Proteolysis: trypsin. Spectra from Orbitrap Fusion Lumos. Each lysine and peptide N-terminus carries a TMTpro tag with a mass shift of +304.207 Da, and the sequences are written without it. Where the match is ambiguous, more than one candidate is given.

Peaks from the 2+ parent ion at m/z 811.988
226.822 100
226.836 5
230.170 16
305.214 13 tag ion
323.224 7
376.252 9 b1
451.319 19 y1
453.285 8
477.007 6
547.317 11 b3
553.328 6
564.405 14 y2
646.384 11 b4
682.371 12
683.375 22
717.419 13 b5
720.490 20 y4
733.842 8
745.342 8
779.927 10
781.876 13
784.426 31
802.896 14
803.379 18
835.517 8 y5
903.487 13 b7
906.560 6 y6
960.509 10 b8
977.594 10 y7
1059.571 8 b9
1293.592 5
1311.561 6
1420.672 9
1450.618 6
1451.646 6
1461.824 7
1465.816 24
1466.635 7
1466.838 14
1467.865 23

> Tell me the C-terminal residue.
That is lysine (K).

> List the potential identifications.
AGNVAADGVIK
Confidence in the match: very high

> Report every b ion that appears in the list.
b1, b3, b4, b5, b7, b8 and b9.

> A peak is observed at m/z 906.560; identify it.
m/z 906.560 is assigned as y6, that is, the last 6 residues (ADGVIK), charge 1+.

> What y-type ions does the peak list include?
y1, y2, y4, y5, y6 and y7.